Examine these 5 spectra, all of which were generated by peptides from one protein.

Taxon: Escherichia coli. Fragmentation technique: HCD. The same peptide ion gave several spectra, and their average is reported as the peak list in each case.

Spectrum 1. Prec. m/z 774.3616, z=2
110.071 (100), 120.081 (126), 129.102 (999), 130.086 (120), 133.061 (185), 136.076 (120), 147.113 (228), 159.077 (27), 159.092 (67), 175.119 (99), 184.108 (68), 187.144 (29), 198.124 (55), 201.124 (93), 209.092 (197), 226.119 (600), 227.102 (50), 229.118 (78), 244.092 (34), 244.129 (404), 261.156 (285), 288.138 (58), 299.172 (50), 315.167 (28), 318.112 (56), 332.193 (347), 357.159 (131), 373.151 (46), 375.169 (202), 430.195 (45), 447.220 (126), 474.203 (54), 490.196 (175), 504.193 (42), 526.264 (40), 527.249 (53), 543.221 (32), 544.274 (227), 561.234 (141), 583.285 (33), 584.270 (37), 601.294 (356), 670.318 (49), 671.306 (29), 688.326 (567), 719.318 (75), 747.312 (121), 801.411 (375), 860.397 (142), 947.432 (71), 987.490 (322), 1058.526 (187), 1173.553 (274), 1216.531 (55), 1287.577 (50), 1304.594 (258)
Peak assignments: 147.113 [y1+ +K], 261.156 [y2+ +N], 332.193 [y3+ +A], 447.220 [y4+ +N[+0.9840]], 544.274 [y5+ +P], 601.294 [y6+ +G], 688.326 [y7+ +S], 801.411 [y8+ +L], 987.490 [y9+ +W], 1058.526 [y10+ +A], 1173.553 [y11+ +D], 1304.594 [y12+ +M], 244.129 [b2+ +DK], 375.169 [b3+ +M], 490.196 [b4+ +D], 561.234 [b5+ +A], 747.312 [b6+ +W], 860.397 [b7+ +L], 947.432 [b8+ +S], 1216.531 [b11+ +GPN[+0.9840]], 1287.577 [b12+ +A], 129.102 [y1-H2O+], 130.086 [y1-NH3+], 315.167 [y3-NH3+], 430.195 [y4-NH3+], 527.249 [y5-NH3+], 584.270 [y6-NH3+], 670.318 [y7-H2O+], 671.306 [y7-NH3+], 226.119 [b2-H2O+], 227.102 [b2-NH3+], 357.159 [b3-H2O+], 543.221 [b5-H2O+], 719.318 [a6+], 201.124 [internal LS], 318.112 [internal MDA], 373.151 [internal DAW], 504.193 [internal MDAW], 159.092 [W immonium]
Best candidate: DKMDAWLSGPN[+0.9840]ANK (confidence 99%)

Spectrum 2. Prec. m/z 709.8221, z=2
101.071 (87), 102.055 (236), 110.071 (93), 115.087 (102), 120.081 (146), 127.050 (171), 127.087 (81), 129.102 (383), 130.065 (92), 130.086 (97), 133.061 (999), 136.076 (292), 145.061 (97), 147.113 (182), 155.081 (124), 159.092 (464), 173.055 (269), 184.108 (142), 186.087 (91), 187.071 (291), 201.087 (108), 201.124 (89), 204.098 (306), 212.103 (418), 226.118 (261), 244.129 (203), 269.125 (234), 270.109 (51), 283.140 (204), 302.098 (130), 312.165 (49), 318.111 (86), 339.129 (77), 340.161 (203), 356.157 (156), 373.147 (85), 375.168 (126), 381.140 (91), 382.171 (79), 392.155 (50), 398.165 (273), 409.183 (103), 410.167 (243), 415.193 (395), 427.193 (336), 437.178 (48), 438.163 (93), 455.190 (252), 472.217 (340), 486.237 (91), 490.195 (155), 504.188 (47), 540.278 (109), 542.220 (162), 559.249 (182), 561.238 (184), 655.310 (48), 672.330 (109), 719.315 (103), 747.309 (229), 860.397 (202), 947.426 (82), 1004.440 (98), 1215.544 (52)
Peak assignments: 133.061 [y1+ +N], 204.098 [y2+ +A], 415.193 [y4+ +PN], 472.217 [y5+ +G], 559.249 [y6+ +S], 672.330 [y7+ +L], 244.129 [b2+ +DK], 375.168 [b3+ +M], 490.195 [b4+ +D], 561.238 [b5+ +A], 747.309 [b6+ +W], 860.397 [b7+ +L], 947.426 [b8+ +S], 1004.440 [b9+ +G], 1215.544 [b11+ +PN], 186.087 [y2-H2O+], 187.071 [y2-NH3+], 398.165 [y4-NH3+], 455.190 [y5-NH3+], 542.220 [y6-NH3+], 655.310 [y7-NH3+], 226.118 [b2-H2O+], 719.315 [a6+], 127.050 [internal SG-H2O], 127.087 [internal GP-CO], 145.061 [internal SG], 155.081 [internal GP], 184.108 [internal PN-CO], 201.124 [internal LS], 212.103 [internal PN], 269.125 [internal GPN], 283.140 [internal PNA], 318.111 [internal MDA], 340.161 [internal GPNA], 356.157 [internal SGPN], 373.147 [internal DAW], 486.237 [internal DAWL], 504.188 [internal MDAW], 159.092 [W immonium]
Best candidate: DKMDAWLSGPNAN (confidence 99%)

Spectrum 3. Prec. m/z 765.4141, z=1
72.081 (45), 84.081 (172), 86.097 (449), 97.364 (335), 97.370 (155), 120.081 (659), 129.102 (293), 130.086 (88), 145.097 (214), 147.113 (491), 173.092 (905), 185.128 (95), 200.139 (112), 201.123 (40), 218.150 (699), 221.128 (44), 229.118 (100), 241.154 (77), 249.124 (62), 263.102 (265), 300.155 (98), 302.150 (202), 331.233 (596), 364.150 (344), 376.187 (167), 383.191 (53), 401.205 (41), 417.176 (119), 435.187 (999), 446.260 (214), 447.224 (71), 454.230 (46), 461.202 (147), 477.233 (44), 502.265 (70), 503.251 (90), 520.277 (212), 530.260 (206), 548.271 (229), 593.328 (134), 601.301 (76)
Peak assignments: 147.113 [y1+ +K], 218.150 [y2+ +A], 331.233 [y3+ +L], 446.260 [y4+ +D], 593.328 [y5+ +F], 173.092 [b2+ +AT], 435.187 [b4+ +FD], 548.271 [b5+ +L], 129.102 [y1-H2O+], 200.139 [y2-H2O+], 417.176 [b4-H2O+], 530.260 [b5-H2O+], 601.301 [b6-H2O+], 145.097 [a2+], 520.277 [a5+], 185.128 [internal LA], 201.123 [internal DL-CO], 221.128 [internal TF-CO], 229.118 [internal DL], 249.124 [internal TF], 263.102 [internal FD], 300.155 [internal DLA], 364.150 [internal TFD], 376.187 [internal FDL], 447.224 [internal FDLA], 477.233 [internal TFDL], 84.081 [K-NH3 immonium], 86.097 [L/I immonium], 120.081 [F immonium]
Best candidate: ATFDLAK (confidence 99%)

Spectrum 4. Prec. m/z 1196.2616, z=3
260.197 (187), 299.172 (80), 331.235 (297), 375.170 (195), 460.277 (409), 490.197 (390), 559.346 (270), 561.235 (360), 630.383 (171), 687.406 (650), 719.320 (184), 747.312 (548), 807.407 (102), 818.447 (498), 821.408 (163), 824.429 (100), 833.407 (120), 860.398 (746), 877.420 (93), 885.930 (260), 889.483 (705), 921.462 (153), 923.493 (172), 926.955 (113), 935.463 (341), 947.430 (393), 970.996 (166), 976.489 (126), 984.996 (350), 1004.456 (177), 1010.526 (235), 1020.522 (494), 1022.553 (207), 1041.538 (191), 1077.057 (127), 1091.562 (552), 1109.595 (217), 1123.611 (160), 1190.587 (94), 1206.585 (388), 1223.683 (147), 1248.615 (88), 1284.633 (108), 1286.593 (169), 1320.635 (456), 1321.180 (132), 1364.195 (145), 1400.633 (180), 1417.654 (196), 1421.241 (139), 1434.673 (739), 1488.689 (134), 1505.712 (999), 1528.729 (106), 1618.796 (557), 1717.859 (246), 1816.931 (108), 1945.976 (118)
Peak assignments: 260.197 [y2+ +LK], 331.235 [y3+ +A], 460.277 [y4+ +E], 559.346 [y5+ +V], 630.383 [y6+ +A], 687.406 [y7+ +G], 818.447 [y8+ +M], 889.483 [y9+ +A], 1020.522 [y10+ +M], 1091.562 [y11+ +A], 1206.585 [y12+ +D], 1320.635 [y13+ +N], 1434.673 [y14+ +N], 1505.712 [y15+ +A], 1618.796 [y16+ +I], 1717.859 [y17+ +V], 1816.931 [y18+ +V], 1945.976 [y19+ +E], 1364.195 [y27++], 375.170 [b3+ +DKM], 490.197 [b4+ +D], 561.235 [b5+ +A], 747.312 [b6+ +W], 860.398 [b7+ +L], 947.430 [b8+ +S], 1004.456 [b9+ +G], 1286.593 [b12+ +PNA], 1400.633 [b13+ +N], 1528.729 [b14+ +K], 821.408 [b15++ +I], 885.930 [b16++ +E], 935.463 [b17++ +V], 984.996 [b18++ +V], 1041.538 [b19++ +I], 1077.057 [b20++ +A], 1248.615 [b23++ +NND], 1417.654 [y14-NH3+], 1488.689 [y15-NH3+], 877.420 [b16-NH3++], 926.955 [b17-NH3++], 976.489 [b18-NH3++], 719.320 [a6+], 1190.587 [precursor-NH3+++], 299.172 [internal IAN]
Best candidate: DKMDAWLSGPNANKIEVVIANNDAMAMGAVEALK (confidence 99%)

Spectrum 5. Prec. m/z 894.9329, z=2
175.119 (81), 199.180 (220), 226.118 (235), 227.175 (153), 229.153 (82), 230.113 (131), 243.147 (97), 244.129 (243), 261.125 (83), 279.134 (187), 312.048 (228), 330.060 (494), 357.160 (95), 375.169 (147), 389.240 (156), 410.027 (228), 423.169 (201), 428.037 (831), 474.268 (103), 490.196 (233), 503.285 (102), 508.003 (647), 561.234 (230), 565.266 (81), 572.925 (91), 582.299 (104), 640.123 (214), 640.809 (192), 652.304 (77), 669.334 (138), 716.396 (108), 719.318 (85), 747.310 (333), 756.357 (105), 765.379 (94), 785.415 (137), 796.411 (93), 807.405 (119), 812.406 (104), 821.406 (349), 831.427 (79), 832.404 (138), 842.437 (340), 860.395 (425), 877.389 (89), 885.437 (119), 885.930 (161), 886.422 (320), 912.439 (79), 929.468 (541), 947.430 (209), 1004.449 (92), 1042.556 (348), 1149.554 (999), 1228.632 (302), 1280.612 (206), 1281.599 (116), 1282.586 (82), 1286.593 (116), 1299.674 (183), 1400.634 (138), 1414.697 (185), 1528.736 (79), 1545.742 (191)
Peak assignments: 389.240 [y3+ +KIE], 503.285 [y4+ +N], 785.415 [y7+ +PNA], 842.437 [y8+ +G], 929.468 [y9+ +S], 1042.556 [y10+ +L], 1228.632 [y11+ +W], 1299.674 [y12+ +A], 1414.697 [y13+ +D], 1545.742 [y14+ +M], 244.129 [b2+ +DK], 375.169 [b3+ +M], 490.196 [b4+ +D], 561.234 [b5+ +A], 747.310 [b6+ +W], 860.395 [b7+ +L], 947.430 [b8+ +S], 1004.449 [b9+ +G], 1286.593 [b12+ +PNA], 1400.634 [b13+ +N], 1528.736 [b14+ +K], 821.406 [b15++ +I], 912.439 [y9-NH3+], 226.118 [b2-H2O+], 357.160 [b3-H2O+], 756.357 [b14-NH3++], 812.406 [b15-H2O++], 719.318 [a6+], 832.404 [a7+], 885.930 [precursor-H2O++], 886.422 [precursor-NH3++], 243.147 [internal NK]
Best candidate: DKMDAWLSGPNANKIE (confidence 99%)

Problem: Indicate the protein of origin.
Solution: D-galactose/methyl-galactoside binding periplasmic protein MglB (mglB, P0AEE5).

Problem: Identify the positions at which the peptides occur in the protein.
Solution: DKMDAWLSGPNAN (213-225), DKMDAWLSGPNANK (213-226), DKMDAWLSGPNANKIE (213-228), DKMDAWLSGPNANKIEVVIANNDAMAMGAVEALK (213-246), ATFDLAK (287-293).

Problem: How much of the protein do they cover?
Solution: 41 of 332 residues (12%).